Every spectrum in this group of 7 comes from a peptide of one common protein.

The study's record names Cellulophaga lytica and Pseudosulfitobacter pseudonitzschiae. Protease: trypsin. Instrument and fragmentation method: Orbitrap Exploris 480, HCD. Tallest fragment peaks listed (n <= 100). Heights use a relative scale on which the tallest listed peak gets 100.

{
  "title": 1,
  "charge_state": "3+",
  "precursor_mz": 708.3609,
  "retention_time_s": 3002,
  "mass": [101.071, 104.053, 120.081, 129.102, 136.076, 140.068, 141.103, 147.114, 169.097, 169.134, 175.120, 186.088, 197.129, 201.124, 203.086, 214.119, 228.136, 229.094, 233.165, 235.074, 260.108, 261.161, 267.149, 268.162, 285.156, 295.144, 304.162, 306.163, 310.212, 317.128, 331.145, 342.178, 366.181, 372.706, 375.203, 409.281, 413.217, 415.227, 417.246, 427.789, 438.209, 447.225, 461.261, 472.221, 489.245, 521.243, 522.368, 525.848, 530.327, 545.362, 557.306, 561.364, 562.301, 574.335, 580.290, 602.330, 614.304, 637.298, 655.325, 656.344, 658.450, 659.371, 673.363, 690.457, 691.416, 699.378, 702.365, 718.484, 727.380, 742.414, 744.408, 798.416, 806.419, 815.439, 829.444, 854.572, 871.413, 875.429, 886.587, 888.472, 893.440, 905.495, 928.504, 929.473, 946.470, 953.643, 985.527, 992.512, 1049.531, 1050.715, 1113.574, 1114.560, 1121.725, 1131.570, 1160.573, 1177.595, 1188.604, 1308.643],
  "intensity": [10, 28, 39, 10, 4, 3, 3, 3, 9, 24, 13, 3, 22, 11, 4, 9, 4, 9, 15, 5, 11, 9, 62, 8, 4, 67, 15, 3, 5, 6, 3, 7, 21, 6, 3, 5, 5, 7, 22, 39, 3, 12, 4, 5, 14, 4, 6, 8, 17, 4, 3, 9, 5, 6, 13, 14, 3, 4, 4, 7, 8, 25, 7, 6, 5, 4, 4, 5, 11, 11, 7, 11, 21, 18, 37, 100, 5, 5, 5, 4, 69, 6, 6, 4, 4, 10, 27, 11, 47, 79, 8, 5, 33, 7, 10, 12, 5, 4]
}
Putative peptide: LFNNIAAAMQGVSM(+15.99)EIIER
Confidence: 0.99
Peaks accounted for: 101.071 (imm Q), 104.053 (imm M), 120.081 (imm F), 175.120 (y1), 214.119 (internal-AAA), 233.165 (a2), 261.161 (b2), 285.156 (internal-QGV), 304.162 (y2), 317.128 (internal-MQG), 331.145 (internal-AMQ), 342.178 (internal-NNI), 375.203 (b3), 413.217 (internal-NNIA), 415.227 (y7-CH4SO²⁺), 417.246 (y3), 447.225 (y7²⁺), 472.221 (b4-NH3), 489.245 (b4), 530.327 (y4), 574.335 (a5), 580.290 (y10-H2O²⁺), 602.330 (b5), 656.344 (b6-NH3), 659.371 (y5), 673.363 (b6), 702.365 (precursor-H2O³⁺), 727.380 (b7-NH3), 742.414 (y6-CH4SO), 744.408 (b7), 798.416 (b8-NH3), 806.419 (y6), 815.439 (b8), 829.444 (y7-CH4SO), 875.429 (y7-H2O), 893.440 (y7), 929.473 (b9-NH3), 946.470 (b9), 985.527 (y9-CH4SO), 992.512 (y8), 1049.531 (y9), 1131.570 (b11), 1160.573 (y10-NH3), 1177.595 (y10), 1308.643 (y11)

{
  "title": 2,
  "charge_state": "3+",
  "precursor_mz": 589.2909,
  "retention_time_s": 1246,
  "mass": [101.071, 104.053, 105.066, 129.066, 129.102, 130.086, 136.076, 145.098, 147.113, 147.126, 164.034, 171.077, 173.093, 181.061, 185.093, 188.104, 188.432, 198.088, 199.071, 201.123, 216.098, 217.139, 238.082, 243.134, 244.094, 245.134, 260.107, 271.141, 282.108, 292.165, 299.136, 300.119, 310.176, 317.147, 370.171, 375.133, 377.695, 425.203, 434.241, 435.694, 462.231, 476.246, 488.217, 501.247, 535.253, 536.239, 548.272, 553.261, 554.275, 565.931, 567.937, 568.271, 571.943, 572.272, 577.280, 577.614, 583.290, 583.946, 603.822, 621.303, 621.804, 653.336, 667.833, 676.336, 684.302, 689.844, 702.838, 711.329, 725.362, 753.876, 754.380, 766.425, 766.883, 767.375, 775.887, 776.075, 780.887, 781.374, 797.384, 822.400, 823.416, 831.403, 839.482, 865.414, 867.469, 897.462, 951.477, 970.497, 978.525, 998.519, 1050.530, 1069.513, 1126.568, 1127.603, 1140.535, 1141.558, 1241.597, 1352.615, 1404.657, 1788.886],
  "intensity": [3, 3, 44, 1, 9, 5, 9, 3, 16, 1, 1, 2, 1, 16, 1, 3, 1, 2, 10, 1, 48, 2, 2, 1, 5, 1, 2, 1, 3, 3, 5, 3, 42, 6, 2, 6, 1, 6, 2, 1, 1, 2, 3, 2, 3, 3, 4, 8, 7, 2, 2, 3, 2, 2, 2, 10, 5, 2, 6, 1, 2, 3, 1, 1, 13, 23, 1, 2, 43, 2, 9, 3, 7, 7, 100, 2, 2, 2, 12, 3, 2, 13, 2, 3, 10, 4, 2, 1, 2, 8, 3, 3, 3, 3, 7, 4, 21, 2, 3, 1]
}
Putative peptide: SQTAGDRGPVLMQDYK
Confidence: 0.99
Peaks accounted for: 101.071 (imm Q), 104.053 (imm M), 129.066 (internal-AG), 129.102 (y1-H2O), 130.086 (y1-NH3), 136.076 (imm Y), 145.098 (internal-TA-CO), 147.113 (y1), 173.093 (internal-TA), 188.104 (a2), 198.088 (b2-H2O), 199.071 (b2-NH3), 216.098 (b2), 217.139 (internal-LM-CO), 244.094 (internal-QD), 245.134 (internal-LM), 260.107 (internal-MQ), 292.165 (y2-H2O), 299.136 (b3-H2O), 300.119 (b3-NH3), 310.176 (y2), 317.147 (b3), 370.171 (b4-H2O), 375.133 (internal-MQD), 425.203 (y3), 488.217 (internal-LMQD), 535.253 (y4-H2O), 536.239 (y4-NH3), 553.261 (y4), 583.290 (precursor-H2O³⁺), 603.822 (y10²⁺), 684.302 (y5), 689.844 (y12²⁺), 725.362 (y13²⁺), 766.883 (y14-H2O²⁺), 767.375 (y14-NH3²⁺), 775.887 (y14²⁺), 797.384 (y6), 831.403 (y15-NH3²⁺), 1050.530 (y9)

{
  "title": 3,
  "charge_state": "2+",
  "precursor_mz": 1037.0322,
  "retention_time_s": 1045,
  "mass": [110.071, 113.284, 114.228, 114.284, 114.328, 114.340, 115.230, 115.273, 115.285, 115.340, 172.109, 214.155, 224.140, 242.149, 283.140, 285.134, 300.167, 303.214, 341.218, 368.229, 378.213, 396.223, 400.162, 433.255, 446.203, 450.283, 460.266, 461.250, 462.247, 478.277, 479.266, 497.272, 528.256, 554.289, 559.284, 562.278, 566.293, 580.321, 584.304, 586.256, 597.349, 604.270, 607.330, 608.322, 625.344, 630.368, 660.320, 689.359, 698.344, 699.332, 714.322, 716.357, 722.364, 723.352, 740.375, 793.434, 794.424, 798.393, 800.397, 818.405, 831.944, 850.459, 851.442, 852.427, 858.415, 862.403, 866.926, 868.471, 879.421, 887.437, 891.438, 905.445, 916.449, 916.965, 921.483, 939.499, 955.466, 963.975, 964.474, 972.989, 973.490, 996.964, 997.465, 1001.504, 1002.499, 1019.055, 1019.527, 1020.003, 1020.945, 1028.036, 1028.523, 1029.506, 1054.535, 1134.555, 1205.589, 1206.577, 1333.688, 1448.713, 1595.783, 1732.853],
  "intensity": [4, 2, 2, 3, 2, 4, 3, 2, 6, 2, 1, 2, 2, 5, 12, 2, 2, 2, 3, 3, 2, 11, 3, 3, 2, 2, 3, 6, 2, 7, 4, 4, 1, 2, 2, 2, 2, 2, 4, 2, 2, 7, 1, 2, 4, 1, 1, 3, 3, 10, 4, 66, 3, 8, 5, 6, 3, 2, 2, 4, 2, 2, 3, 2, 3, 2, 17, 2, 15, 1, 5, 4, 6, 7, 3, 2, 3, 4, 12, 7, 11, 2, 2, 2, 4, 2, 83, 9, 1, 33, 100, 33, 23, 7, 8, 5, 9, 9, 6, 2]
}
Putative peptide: QLVHFDKADPEYGNGVRK
Confidence: 0.99
Peaks accounted for: 110.071 (imm H), 214.155 (a2), 224.140 (b2-H2O), 242.149 (b2), 285.134 (internal-HF), 303.214 (y2), 341.218 (b3), 400.162 (internal-HFD), 450.283 (a4), 460.266 (b4-H2O), 461.250 (b4-NH3), 478.277 (b4), 528.256 (internal-HFDK), 597.349 (a5), 607.330 (b5-H2O), 608.322 (b5-NH3), 625.344 (b5), 630.368 (y6), 722.364 (b6-H2O), 723.352 (b6-NH3), 740.375 (b6), 793.434 (y7), 798.393 (y14²⁺), 850.459 (b7-H2O), 851.442 (b7-NH3), 858.415 (y15-NH3²⁺), 866.926 (y15²⁺), 868.471 (b7), 905.445 (y8-NH3), 916.449 (y16²⁺), 921.483 (b8-H2O), 939.499 (b8), 955.466 (b17-NH3²⁺), 963.975 (b17²⁺), 972.989 (y17²⁺), 973.490 (y17²⁺ 13C), 1001.504 (y9-H2O), 1002.499 (y9-NH3), 1019.527 (y9), 1028.036 (precursor-H2O²⁺), 1028.523 (precursor-NH3²⁺), 1054.535 (b9), 1134.555 (y10), 1205.589 (y11), 1333.688 (y12), 1448.713 (y13), 1595.783 (y14), 1732.853 (y15)

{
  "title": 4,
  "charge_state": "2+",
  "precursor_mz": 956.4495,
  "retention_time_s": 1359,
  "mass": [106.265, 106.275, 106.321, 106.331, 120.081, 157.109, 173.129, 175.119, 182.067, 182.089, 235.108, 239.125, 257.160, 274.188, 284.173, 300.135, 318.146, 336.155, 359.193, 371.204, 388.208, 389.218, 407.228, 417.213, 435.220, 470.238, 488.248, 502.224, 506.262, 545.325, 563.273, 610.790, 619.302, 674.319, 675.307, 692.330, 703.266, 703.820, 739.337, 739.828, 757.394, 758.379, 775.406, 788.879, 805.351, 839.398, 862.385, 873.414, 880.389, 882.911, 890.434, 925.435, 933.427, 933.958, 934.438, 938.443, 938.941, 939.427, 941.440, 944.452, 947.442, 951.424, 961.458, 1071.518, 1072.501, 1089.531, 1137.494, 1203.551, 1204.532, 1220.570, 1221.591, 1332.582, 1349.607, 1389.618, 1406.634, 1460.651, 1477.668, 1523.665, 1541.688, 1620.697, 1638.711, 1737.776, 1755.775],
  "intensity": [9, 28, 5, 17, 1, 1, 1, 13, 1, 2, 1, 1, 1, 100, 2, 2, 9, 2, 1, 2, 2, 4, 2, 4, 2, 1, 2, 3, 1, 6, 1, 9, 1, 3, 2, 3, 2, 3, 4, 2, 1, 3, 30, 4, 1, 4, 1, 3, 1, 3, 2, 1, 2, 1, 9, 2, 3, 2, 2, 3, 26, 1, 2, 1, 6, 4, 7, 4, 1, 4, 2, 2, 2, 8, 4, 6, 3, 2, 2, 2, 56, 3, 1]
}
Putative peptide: FSTVAGEMGAADTERDVR
Confidence: 0.99
Peaks accounted for: 120.081 (imm F), 157.109 (y1-H2O), 175.119 (y1), 235.108 (b2), 257.160 (y2-NH3), 274.188 (y2), 318.146 (b3-H2O), 336.155 (b3), 359.193 (internal-STVA), 371.204 (y3-H2O), 389.218 (y3), 407.228 (a4), 417.213 (b4-H2O), 435.220 (b4), 488.248 (b5-H2O), 502.224 (internal-DTER), 506.262 (b5), 610.790 (y11²⁺), 674.319 (b7-H2O), 675.307 (y12²⁺), 692.330 (b7), 703.820 (y13²⁺), 739.337 (y14²⁺), 757.394 (y6-H2O), 758.379 (y6-NH3), 775.406 (y6), 788.879 (y15²⁺), 805.351 (b8-H2O), 839.398 (y16²⁺), 862.385 (b9-H2O), 873.414 (y7-NH3), 880.389 (b9), 882.911 (y17²⁺), 890.434 (y7), 944.452 (y8-NH3), 947.442 (precursor-H2O²⁺), 951.424 (b10), 1071.518 (y10-H2O), 1072.501 (y10-NH3), 1089.531 (y10), 1137.494 (b12), 1203.551 (y11-NH3), 1220.570 (y11), 1332.582 (y12-NH3), 1349.607 (y12), 1389.618 (y13-NH3), 1406.634 (y13), 1460.651 (y14-NH3), 1477.668 (y14), 1523.665 (b15), 1620.697 (b16-H2O), 1638.711 (b16), 1737.776 (b17)

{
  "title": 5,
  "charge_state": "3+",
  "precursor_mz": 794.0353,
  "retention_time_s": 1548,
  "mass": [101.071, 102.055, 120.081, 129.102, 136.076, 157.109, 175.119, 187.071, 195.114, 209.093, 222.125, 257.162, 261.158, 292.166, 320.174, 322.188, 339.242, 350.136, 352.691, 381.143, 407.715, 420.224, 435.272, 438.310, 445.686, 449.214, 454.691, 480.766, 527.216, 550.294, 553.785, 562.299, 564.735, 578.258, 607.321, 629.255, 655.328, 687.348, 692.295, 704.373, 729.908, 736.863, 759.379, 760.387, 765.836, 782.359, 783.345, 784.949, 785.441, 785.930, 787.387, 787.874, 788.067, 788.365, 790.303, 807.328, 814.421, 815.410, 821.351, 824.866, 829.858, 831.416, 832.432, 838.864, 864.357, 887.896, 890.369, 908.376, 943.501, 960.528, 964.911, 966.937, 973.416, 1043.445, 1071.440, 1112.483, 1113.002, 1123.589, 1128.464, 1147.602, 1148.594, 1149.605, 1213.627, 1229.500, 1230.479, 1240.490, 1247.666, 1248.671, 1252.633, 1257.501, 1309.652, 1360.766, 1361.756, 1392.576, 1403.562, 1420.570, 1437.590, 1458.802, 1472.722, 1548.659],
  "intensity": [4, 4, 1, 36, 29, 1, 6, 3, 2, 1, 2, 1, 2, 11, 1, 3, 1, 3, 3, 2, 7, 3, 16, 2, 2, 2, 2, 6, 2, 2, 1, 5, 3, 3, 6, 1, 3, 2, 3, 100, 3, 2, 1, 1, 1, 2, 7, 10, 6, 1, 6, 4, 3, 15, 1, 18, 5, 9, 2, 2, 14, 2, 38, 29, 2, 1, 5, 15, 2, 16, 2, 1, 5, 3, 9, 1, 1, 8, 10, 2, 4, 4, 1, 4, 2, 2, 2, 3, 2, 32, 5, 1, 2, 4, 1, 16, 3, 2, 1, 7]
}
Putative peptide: RYEENDTYGEYKQPGDLFR
Confidence: 0.99
Peaks accounted for: 101.071 (imm Q), 102.055 (imm E), 120.081 (imm F), 136.076 (imm Y), 157.109 (y1-H2O), 175.119 (y1), 187.071 (internal-GE), 257.162 (internal-KQ), 261.158 (internal-LF), 292.166 (internal-YK), 320.174 (b2), 322.188 (y2), 350.136 (internal-YGE), 352.691 (y6²⁺), 407.715 (y7-H2O²⁺), 420.224 (internal-YKQ), 435.272 (y3), 445.686 (b7-H2O²⁺), 449.214 (b3), 454.691 (b7²⁺), 480.766 (y8²⁺), 527.216 (b8-H2O²⁺), 550.294 (y4), 553.785 (y9-NH3²⁺), 562.299 (y9²⁺), 564.735 (b9²⁺), 578.258 (b4), 607.321 (y5), 629.255 (b10²⁺), 655.328 (y11²⁺), 687.348 (y6-NH3), 692.295 (b5), 704.373 (y6), 736.863 (y12²⁺), 765.836 (b12-H2O²⁺), 787.387 (y13²⁺), 788.365 (precursor-NH3³⁺), 790.303 (b6-NH3), 807.328 (b6), 814.421 (y7-H2O), 815.410 (y7-NH3), 829.858 (b13-H2O²⁺), 832.432 (y7), 838.864 (b13²⁺), 890.369 (b7-H2O), 908.376 (b7), 943.501 (y8-NH3), 960.528 (y8), 973.416 (b16²⁺), 1043.445 (a8), 1071.440 (b8), 1123.589 (y9), 1128.464 (b9), 1229.500 (a10), 1252.633 (y10), 1257.501 (b10), 1309.652 (y11), 1392.576 (a11), 1420.570 (b11), 1472.722 (y12), 1548.659 (b12)

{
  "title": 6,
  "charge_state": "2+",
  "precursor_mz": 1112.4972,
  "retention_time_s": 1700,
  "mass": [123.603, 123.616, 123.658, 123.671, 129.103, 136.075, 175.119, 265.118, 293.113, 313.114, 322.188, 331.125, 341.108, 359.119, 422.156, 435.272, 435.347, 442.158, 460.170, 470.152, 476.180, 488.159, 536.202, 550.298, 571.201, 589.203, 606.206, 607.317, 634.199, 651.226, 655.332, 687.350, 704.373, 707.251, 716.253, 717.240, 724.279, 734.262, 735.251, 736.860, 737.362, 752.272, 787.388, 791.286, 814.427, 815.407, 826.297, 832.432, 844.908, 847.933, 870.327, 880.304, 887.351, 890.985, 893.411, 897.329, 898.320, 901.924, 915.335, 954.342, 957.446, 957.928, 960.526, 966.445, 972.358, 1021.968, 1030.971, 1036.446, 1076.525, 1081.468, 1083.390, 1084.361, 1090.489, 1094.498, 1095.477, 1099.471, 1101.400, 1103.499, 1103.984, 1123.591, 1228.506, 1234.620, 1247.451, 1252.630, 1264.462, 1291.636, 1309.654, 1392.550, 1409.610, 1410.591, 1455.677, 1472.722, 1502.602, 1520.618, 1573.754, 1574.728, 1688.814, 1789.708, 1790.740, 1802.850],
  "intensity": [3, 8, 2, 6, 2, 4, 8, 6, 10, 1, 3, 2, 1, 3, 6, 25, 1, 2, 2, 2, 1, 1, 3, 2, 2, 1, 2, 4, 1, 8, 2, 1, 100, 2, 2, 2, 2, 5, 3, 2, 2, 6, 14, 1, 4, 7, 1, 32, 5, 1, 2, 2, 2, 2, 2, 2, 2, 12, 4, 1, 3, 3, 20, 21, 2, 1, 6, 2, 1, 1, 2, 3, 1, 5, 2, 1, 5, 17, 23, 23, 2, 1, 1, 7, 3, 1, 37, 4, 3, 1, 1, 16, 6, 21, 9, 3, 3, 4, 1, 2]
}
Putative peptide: YEENDTYGEYKQPGDLFR
Confidence: 0.99
Peaks accounted for: 136.075 (imm Y), 175.119 (y1), 265.118 (a2), 293.113 (b2), 313.114 (internal-NDT-H2O), 322.188 (y2), 331.125 (internal-NDT), 341.108 (internal-END-H2O), 359.119 (internal-END), 422.156 (b3), 435.272 (y3), 460.170 (internal-ENDT), 488.159 (internal-EEND), 536.202 (b4), 550.298 (y4), 607.317 (y5), 634.199 (b5-NH3), 651.226 (b5), 655.332 (y11²⁺), 687.350 (y6-NH3), 704.373 (y6), 724.279 (a6), 734.262 (b6-H2O), 735.251 (b6-NH3), 736.860 (y12²⁺), 737.362 (y12²⁺ 13C), 752.272 (b6), 787.388 (y13²⁺), 814.427 (y7-H2O), 815.407 (y7-NH3), 832.432 (y7), 844.908 (y14²⁺), 893.411 (y15-NH3²⁺), 897.329 (b7-H2O), 898.320 (b7-NH3), 901.924 (y15²⁺), 915.335 (b7), 954.342 (b8-H2O), 957.446 (y16-H2O²⁺), 957.928 (y16-NH3²⁺), 960.526 (y8), 966.445 (y16²⁺), 972.358 (b8), 1021.968 (y17-H2O²⁺), 1030.971 (y17²⁺), 1083.390 (b9-H2O), 1084.361 (b9-NH3), 1101.400 (b9), 1103.499 (precursor-H2O²⁺), 1103.984 (precursor-NH3²⁺), 1123.591 (y9), 1234.620 (y10-H2O), 1247.451 (b10-NH3), 1252.630 (y10), 1264.462 (b10), 1291.636 (y11-H2O), 1309.654 (y11), 1392.550 (b11), 1455.677 (y12-NH3), 1472.722 (y12), 1502.602 (b12-H2O), 1520.618 (b12), 1573.754 (y13), 1688.814 (y14), 1789.708 (b15), 1802.850 (y15)

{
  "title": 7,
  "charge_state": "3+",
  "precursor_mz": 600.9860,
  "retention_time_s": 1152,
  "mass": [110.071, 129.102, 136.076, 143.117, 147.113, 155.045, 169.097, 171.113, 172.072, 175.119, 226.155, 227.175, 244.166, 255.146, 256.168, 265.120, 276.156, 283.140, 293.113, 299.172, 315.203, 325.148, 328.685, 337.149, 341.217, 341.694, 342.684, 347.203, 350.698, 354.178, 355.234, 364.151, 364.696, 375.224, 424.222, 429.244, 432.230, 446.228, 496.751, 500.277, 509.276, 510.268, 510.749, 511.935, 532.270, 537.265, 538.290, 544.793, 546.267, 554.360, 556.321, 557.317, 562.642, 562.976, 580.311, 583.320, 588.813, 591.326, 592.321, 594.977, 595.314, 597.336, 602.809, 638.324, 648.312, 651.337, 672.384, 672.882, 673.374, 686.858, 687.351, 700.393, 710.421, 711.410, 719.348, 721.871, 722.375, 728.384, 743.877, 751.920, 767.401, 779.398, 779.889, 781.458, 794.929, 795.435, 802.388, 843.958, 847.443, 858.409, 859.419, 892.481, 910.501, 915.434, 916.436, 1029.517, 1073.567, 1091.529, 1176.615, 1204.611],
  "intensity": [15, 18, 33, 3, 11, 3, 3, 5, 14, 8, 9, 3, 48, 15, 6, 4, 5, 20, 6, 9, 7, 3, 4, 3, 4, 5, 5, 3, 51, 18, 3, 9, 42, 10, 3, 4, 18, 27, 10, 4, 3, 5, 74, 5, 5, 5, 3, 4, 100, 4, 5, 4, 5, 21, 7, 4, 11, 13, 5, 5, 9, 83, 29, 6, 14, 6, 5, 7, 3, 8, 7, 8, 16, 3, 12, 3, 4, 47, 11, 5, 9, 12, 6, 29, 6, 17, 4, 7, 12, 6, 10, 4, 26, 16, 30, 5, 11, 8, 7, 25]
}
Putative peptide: YRLGTHYEALPANAPK
Confidence: 0.99
Peaks accounted for: 110.071 (imm H), 129.102 (y1-H2O), 136.076 (imm Y), 143.117 (internal-LG-CO), 147.113 (y1), 169.097 (internal-PA), 171.113 (internal-LG), 226.155 (y2-H2O), 244.166 (y2), 265.120 (internal-YE-CO), 283.140 (internal-PAN), 293.113 (internal-YE), 299.172 (y6²⁺), 315.203 (y3), 347.203 (y7-NH3²⁺), 354.178 (internal-PANA), 364.151 (internal-YEA), 364.696 (b6²⁺), 429.244 (y4), 446.228 (b7²⁺), 510.749 (b8²⁺), 537.265 (b9-H2O²⁺), 546.267 (b9²⁺), 580.311 (y6-NH3), 591.326 (b5), 594.977 (precursor-H2O³⁺), 595.314 (precursor-NH3³⁺), 597.336 (y6), 602.809 (b10²⁺), 651.337 (b11²⁺), 686.858 (b12²⁺), 700.393 (a6), 710.421 (y7), 728.384 (b6), 743.877 (b13²⁺), 779.398 (b14²⁺), 781.458 (y8), 910.501 (y9), 1073.567 (y10), 1091.529 (b9), 1176.615 (a10), 1204.611 (b10)

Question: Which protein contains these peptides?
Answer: catalase (Celly_3031, F0RDA6, Cellulophaga lytica).

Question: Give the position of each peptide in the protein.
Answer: SQTAGDRGPVLMQDYK (20-35), FSTVAGEMGAADTERDVR (92-109), YRLGTHYEALPANAPK (343-358), RYEENDTYGEYKQPGDLFR (411-429), YEENDTYGEYKQPGDLFR (412-429), LFNNIAAAMQGVSMEIIER (439-457), QLVHFDKADPEYGNGVRK (458-475).

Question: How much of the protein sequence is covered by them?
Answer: The peptides include 106 of the 485 residues of the protein (22%).